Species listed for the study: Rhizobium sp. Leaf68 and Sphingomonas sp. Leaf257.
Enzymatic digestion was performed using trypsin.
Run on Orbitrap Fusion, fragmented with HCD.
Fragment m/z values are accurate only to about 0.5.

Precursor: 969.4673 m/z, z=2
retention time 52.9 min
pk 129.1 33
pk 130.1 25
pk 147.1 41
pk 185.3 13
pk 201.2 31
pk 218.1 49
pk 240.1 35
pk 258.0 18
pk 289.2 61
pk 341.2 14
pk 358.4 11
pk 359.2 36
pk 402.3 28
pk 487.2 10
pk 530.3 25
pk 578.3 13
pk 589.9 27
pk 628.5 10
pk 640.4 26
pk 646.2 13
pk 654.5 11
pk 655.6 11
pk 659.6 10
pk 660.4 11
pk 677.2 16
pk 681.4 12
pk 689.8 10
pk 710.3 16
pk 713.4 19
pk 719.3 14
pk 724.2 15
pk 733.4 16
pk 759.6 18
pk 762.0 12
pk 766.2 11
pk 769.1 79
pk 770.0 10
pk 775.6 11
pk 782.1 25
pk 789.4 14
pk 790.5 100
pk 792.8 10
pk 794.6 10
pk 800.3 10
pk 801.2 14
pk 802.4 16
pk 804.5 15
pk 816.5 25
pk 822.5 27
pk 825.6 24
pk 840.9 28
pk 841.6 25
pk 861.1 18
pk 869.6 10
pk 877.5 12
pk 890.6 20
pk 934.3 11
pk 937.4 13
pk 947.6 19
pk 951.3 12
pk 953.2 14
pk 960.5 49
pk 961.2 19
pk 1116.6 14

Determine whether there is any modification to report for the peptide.
No modifications to list.

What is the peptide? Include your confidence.
ASVTPEMERDYEQIAAK [high, 99%]

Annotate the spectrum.
* 790.5 = y13^2
* 769.1 = b13^2
* 289.2 = y3
* 960.5 = parent-H2O^2
* 218.1 = y2
* 147.1 = y1
* 359.2 = b4
* 240.1 = b3-H2O
* 129.1 = y1-H2O
* 201.2 = y2-NH3
* 402.3 = y4
* 840.9 = y14^2
* 822.5 = y7
* 530.3 = y5
* 890.6 = y15^2
* 258.0 = b3
* 341.2 = b4-H2O
* 1116.6 = b10
* 937.4 = y8

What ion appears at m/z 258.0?
Assignment for m/z 258.0: b3, i.e. the first 3 residues (ASV), charge 1+.

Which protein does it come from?
CDC48 family AAA ATPase (HKX05_11800, A0A7Y7URY0, Sphingomonas sanguinis), residues 720 to 736; it is shared, with other genes numbering 2.